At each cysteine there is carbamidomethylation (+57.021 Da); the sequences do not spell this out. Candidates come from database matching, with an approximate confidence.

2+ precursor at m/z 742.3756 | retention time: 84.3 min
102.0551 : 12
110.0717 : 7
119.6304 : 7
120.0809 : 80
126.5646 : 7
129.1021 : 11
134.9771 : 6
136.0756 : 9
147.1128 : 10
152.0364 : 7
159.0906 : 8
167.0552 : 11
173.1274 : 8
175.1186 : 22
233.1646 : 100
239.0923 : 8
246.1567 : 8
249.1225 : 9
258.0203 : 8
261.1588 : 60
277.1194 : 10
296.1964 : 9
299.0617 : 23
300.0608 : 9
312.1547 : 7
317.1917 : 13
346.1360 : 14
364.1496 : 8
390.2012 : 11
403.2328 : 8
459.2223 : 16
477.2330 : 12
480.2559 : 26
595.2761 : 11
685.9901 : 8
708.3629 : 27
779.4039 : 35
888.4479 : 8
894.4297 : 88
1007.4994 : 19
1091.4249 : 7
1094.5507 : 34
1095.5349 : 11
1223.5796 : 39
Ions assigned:
  175.12 y1 +R
  246.16 y2 +A
  317.19 y3 +A
  480.26 y4 +Y
  595.28 y5 +D
  708.36 y6 +L
  779.40 y7 +A
  894.43 y8 +N[+0.9840]
  1094.55 y10 +SL
  1223.58 y11 +E
  261.16 b2 +LF
  390.20 b3 +E
  477.23 b4 +S
  459.22 b4-18
  233.16 a2
  249.12 internal FE-28
  277.12 internal FE
  346.14 internal FES-18
  364.15 internal FES
  102.06 imm. E
  120.08 imm. F
  136.08 imm. Y
Hits: {"LFESLN[+0.9840]ALDYAAR": "high"}
Mods: deamidation on N6; Error: +0.8 ppm; Bonds covered: 11 of 12; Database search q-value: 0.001; Source protein: Uncharacterized protein (LOC112282949, A9S1E8); Position in protein: 194-206

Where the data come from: Species listed for the study: Physcomitrium patens and Arabidopsis thaliana. Proteins were subjected to digestion with trypsin. Mass spectrometer: Q Exactive.